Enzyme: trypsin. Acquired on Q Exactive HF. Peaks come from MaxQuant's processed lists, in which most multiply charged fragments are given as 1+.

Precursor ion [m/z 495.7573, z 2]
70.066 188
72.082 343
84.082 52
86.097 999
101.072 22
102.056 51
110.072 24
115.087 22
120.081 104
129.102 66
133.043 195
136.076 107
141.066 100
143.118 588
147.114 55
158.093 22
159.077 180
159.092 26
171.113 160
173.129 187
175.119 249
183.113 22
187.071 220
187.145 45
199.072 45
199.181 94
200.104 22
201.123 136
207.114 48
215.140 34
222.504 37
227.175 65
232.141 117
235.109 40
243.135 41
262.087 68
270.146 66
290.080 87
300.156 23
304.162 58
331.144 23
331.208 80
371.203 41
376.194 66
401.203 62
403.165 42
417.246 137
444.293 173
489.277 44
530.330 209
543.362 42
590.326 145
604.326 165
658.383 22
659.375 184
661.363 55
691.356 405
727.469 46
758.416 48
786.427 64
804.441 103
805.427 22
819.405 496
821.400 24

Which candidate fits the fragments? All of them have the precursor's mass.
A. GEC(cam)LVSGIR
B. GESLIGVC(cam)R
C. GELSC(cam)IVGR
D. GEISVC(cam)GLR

C, peptide GELSC(cam)IVGR. Series b and y, matched ions: 3 for A, 4 for B, 9 for C and 6 for D.

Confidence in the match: confident
Fragment annotation:
72.08 imm. V
86.10 imm. L/I
102.06 imm. E
133.04 imm. C(cam)
158.09 y1-NH3
159.08 a2
173.13 internal LS-CO
175.12 y1
183.11 internal LS-H2O
187.07 b2
201.12 internal LS
215.14 internal EL-CO
232.14 y2
243.14 internal EL
300.16 b3
331.21 y3
444.29 y4
604.33 y5
691.36 y6
786.43 y7-H2O
804.44 y7